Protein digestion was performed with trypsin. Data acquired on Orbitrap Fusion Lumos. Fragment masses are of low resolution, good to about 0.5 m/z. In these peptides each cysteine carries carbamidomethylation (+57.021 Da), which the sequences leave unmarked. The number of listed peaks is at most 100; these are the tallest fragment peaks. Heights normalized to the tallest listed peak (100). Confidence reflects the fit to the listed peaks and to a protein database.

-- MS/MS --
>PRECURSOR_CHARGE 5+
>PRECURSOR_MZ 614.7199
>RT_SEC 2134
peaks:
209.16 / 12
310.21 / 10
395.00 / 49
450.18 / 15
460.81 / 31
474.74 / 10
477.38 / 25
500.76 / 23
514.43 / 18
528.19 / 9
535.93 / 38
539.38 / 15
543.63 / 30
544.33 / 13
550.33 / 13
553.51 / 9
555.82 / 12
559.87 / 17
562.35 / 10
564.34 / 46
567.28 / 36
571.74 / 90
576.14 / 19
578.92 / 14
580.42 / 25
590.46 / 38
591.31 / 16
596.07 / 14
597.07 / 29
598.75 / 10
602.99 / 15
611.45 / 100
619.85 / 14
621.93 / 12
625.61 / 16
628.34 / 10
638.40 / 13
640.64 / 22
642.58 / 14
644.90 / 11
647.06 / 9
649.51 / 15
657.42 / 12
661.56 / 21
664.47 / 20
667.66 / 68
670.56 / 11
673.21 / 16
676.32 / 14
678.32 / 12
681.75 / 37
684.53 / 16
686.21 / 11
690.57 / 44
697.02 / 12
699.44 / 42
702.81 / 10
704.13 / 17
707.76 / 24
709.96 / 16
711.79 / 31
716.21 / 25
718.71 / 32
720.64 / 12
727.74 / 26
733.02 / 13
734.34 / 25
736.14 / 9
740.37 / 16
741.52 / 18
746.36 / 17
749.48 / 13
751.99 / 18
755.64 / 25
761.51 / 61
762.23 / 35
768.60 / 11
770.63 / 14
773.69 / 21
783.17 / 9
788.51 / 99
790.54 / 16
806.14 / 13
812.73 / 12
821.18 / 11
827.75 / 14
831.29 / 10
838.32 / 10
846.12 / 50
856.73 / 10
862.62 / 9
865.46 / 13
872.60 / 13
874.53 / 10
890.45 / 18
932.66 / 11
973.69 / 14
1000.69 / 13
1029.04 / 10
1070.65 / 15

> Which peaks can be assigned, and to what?
| m/z | ion |
|---|---|
| 477.38 | y4 |
| 590.46 | y5 |
| 788.51 | y7 |
| 395.00 | y7^2+ |
| 1070.65 | y10 |
| 535.93 | y10^2+ |
| 690.57 | y13^2+ |
| 783.17 | y15^2+ |
| 681.75 | y19^3+ |
| 209.16 | b2 |
| 450.18 | b4 |
| 890.45 | b8 |
| 514.43 | b9^2+ |
| 846.12 | b15^2+ |
| 1000.69 | b18^2+ |
| 667.66 | b18^3+ |
| 761.51 | b21^3+ |
| 973.69 | y9 or y18^2+ |
| 611.45 | precursor-18^5+ |
| 591.31 | y5 M+1 |

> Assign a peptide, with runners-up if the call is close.
HAQLESSHHPRQPGKPPDPGQPTLSKSR (secure)

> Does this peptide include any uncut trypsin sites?
Uncut after R11 and K26; total 2.